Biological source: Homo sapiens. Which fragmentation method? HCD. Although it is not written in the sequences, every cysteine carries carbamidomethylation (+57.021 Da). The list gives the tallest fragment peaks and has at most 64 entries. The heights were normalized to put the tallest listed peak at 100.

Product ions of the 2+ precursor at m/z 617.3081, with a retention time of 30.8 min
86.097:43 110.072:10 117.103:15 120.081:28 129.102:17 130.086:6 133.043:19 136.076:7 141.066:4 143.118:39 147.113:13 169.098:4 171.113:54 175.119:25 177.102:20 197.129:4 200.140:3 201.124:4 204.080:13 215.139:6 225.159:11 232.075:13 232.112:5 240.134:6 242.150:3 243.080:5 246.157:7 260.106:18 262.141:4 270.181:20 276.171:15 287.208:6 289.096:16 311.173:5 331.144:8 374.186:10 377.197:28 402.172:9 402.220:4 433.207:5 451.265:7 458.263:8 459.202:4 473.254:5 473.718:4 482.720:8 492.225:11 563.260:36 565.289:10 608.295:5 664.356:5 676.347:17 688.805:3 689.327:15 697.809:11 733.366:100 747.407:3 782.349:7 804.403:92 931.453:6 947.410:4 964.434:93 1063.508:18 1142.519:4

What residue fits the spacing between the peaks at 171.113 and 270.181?
The separation is 99.068, consistent with valine (V) at residue mass 99.068.

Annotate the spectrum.
* 86.097 = imm(L/I)
* 133.043 = imm(C(cam))
* 143.118 = a2
* 171.113 = b2
* 175.119 = y1
* 204.080 = int CA-CO
* 232.075 = int CA
* 232.112 = int VC-CO
* 242.150 = int AGL
* 246.157 = y2
* 260.106 = int VC
* 270.181 = b3
* 289.096 = int CAG
* 331.144 = int VCA
* 377.197 = y3
* 473.718 = y9-H2O²⁺
* 482.720 = y9²⁺
* 492.225 = y4
* 563.260 = y5
* 676.347 = y6
* 733.366 = y7
* 804.403 = y8
* 947.410 = y9-NH3
* 964.434 = y9
* 1063.508 = y10

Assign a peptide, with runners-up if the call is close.
  GLVCAGLADMAR, confident

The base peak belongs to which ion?
Peak m/z 733.366 -> y7: the last 7 residues (GLADMAR), charge 1+.

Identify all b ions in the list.
b2 and b3.

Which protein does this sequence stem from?
Mitochondrial pyruvate carrier 2 (MPC2, O95563), residues 51 to 62.

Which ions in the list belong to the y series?
y1, y2, y3, y4, y5, y6, y7, y8, y9 and y10.